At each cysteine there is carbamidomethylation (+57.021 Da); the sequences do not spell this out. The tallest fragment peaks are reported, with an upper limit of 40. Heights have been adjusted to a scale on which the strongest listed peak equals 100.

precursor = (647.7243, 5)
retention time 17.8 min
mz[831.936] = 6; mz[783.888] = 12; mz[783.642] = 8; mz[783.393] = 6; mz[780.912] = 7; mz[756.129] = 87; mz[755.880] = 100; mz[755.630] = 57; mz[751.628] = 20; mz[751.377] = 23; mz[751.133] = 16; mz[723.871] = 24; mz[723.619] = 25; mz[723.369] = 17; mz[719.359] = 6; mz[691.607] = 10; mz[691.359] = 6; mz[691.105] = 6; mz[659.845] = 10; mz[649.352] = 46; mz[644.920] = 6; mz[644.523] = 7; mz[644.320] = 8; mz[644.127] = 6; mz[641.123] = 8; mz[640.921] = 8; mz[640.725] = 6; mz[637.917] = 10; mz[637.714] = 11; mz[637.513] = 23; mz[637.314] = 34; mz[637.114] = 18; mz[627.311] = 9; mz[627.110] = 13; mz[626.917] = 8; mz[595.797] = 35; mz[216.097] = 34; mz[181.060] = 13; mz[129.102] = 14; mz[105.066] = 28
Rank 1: SQEEEEQKKKDDVTGGKKPFRPEASGSSR 0.60
Fragment assignments:
mz[831.936] = 6 n/a; mz[783.888] = 12 n/a; mz[783.642] = 8 n/a; mz[783.393] = 6 n/a; mz[780.912] = 7 y15^2+; mz[756.129] = 87 n/a; mz[755.880] = 100 n/a; mz[755.630] = 57 n/a; mz[751.628] = 20 n/a; mz[751.377] = 23 n/a; mz[751.133] = 16 n/a; mz[723.871] = 24 n/a; mz[723.619] = 25 n/a; mz[723.369] = 17 n/a; mz[719.359] = 6 n/a; mz[691.607] = 10 n/a; mz[691.359] = 6 n/a; mz[691.105] = 6 n/a; mz[659.845] = 10 y12^2+; mz[649.352] = 46 n/a; mz[644.920] = 6 n/a; mz[644.523] = 7 precursor-NH3^5+ M+1; mz[644.320] = 8 precursor-NH3^5+; mz[644.127] = 6 precursor-H2O^5+; mz[641.123] = 8 n/a; mz[640.921] = 8 n/a; mz[640.725] = 6 n/a; mz[637.917] = 10 n/a; mz[637.714] = 11 n/a; mz[637.513] = 23 n/a; mz[637.314] = 34 n/a; mz[637.114] = 18 n/a; mz[627.311] = 9 n/a; mz[627.110] = 13 n/a; mz[626.917] = 8 n/a; mz[595.797] = 35 y11^2+; mz[216.097] = 34 b2; mz[181.060] = 13 n/a; mz[129.102] = 14 n/a; mz[105.066] = 28 n/a

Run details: Sample from Homo sapiens. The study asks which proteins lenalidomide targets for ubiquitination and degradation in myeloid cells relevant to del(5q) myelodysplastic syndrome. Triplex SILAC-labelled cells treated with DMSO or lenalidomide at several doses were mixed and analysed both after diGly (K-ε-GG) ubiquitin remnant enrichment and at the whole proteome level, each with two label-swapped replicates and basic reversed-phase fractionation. The digestion used trypsin. Ions fragmented via HCD.